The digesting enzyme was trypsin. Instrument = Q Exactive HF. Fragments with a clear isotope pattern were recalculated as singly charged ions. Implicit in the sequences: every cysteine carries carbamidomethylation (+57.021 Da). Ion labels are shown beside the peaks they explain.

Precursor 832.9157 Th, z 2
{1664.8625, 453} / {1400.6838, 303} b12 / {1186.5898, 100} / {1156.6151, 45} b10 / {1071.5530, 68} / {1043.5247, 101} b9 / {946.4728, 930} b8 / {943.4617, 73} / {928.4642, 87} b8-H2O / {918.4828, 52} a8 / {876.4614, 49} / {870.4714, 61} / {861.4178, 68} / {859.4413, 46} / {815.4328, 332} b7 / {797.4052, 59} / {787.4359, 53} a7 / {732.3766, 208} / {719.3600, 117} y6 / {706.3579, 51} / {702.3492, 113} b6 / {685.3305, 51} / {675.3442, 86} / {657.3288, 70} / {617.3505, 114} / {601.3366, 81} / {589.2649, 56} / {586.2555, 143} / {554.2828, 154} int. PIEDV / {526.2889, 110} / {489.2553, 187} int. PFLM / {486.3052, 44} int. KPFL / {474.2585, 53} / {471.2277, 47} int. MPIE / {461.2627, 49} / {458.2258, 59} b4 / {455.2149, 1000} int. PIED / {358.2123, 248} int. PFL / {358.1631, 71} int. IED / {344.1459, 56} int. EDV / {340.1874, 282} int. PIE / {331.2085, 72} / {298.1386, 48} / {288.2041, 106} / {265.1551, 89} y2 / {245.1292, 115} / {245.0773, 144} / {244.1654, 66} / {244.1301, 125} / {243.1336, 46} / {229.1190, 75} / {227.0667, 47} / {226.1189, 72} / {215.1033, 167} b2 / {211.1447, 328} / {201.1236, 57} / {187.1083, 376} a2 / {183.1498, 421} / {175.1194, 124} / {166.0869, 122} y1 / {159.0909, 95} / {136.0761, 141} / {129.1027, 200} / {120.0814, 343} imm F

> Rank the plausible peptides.
1. DVDKPFLMPIEDVF - near certain, 99%